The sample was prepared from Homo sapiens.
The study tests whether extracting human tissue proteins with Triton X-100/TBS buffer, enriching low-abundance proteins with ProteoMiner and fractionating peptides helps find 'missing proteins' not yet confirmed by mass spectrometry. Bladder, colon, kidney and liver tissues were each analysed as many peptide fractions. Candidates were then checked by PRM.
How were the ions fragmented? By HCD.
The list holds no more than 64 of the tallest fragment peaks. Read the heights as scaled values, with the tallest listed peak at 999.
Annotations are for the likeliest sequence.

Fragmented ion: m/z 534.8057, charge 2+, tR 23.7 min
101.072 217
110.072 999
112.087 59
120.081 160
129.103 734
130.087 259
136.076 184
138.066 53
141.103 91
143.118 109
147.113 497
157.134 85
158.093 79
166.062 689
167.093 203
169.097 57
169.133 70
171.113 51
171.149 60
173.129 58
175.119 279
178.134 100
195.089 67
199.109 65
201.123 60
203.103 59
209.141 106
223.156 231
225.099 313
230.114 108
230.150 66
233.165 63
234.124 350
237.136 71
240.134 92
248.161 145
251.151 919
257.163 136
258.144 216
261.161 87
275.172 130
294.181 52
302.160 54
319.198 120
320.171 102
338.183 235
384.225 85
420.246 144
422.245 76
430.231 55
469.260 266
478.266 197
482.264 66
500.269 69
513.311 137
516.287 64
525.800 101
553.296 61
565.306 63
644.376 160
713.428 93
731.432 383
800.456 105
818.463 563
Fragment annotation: [(110.07, "H immonium"), (129.10, "y1-H2O"), (130.09, "y1-NH3"), (147.11, "y1"), (171.11, "int(PT-CO)"), (199.11, "int(PT)"), (223.16, "a2"), (225.10, "int(HS)"), (230.15, "y2-H2O"), (248.16, "y2"), (251.15, "b2"), (319.20, "y3"), (320.17, "b3-H2O"), (338.18, "b3"), (420.25, "y4"), (469.26, "y9-H2O^2+"), (478.27, "y9^2+"), (525.80, "p-H2O^2+"), (713.43, "y7-H2O"), (731.43, "y7"), (800.46, "y8-H2O"), (818.46, "y8")]
Call: IHSPTLTATK
Confidence in the match: confident
Other candidates: none in contention
Modifications: none
Formula: C47H81N13O15
Calculated monoisotopic mass: 1067.5975 Da
Precursor error: -0.6 ppm
Share of listed intensity explained: 57%
Source protein: Peroxisomal acyl-coenzyme A oxidase 2 (ACOX2, Q99424)
Position in protein: 180-189
Measured neutral mass: 1067.597 Da
Order taken from the database: P4-L6